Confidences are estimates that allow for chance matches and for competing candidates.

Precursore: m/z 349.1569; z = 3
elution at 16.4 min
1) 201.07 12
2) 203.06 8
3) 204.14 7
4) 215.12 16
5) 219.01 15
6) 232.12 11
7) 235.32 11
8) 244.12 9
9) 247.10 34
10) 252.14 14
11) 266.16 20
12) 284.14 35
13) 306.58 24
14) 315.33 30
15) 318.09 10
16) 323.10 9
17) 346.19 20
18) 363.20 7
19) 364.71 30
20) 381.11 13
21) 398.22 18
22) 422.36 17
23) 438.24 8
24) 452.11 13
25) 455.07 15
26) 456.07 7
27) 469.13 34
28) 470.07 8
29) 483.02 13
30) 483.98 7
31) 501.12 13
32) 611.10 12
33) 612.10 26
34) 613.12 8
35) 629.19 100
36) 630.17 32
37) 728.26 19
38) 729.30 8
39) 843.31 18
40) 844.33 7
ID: AMDVC[+57.0215]ANHK [0.99]
Modified residues: carbamidomethylation on C5; Chemical formula: C41H68N14O14S2; Intensity explained: 60%; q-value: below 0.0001; Protein's organism: Bacillus subtilis
Peaks accounted for: 203.06 -> b2, 235.32 -> y4^2, 266.16 -> y2-H2O, 284.14 -> y2, 315.33 -> y5^2, 318.09 -> b3, 364.71 -> y6^2, 381.11 -> y3-NH3, 398.22 -> y3, 422.36 -> y7^2, 452.11 -> y4-NH3, 469.13 -> y4, 470.07 -> y4 M+1, 629.19 -> y5, 630.17 -> y5 M+1, 728.26 -> y6, 729.30 -> y6 M+1, 843.31 -> y7, 844.33 -> y7 M+1

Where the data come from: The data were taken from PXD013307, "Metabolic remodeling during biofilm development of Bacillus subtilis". The sample was taken from Bacillus subtilis subsp. subtilis NCIB 3610 = ATCC 6051 = DSM 10. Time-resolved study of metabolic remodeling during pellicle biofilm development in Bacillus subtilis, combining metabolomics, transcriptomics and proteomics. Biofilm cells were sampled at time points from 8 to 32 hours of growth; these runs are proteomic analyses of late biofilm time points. Sample conditions: strain: NCIB 3610; material: pellicle biofilm cells; time: 32 h. enzyme=trypsin. MS/MS fragmentation: HCD. The fragment scans are low resolution (about ±0.5 m/z).